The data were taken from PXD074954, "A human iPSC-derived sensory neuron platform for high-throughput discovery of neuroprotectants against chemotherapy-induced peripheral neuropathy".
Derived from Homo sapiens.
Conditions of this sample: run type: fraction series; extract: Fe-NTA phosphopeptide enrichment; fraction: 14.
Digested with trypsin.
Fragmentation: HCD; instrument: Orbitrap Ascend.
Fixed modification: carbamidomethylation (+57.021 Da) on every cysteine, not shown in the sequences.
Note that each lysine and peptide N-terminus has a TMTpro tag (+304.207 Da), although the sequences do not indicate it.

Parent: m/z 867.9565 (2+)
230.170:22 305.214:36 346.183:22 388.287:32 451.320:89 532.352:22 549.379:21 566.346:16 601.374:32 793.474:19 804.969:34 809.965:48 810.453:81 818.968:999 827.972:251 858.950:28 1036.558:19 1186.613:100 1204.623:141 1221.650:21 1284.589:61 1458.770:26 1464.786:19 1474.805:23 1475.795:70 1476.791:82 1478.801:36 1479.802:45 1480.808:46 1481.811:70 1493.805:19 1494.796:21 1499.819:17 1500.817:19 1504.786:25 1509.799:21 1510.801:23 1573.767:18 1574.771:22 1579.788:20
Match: ARS(ph)NENLDK (99%)
Modifications: phosphorylation on S3; Calculated mass: 1733.8959 Da; Precursor mass error: +1.5 ppm; Protein's organism: Homo sapiens; Observed mass: 1733.898 Da; Residues whose order the peaks leave open: A1-R2, N4-E5, N6-L7
Annotation:
ion	m/z
whole tag	305.214
y1	451.320
b2	532.352
y2	566.346
b3-H3PO4	601.374
y4	793.474
parent-H3PO4++	818.968
parent-H2O++	858.950
y6	1036.558
b8-H3PO4	1186.613
b8	1284.589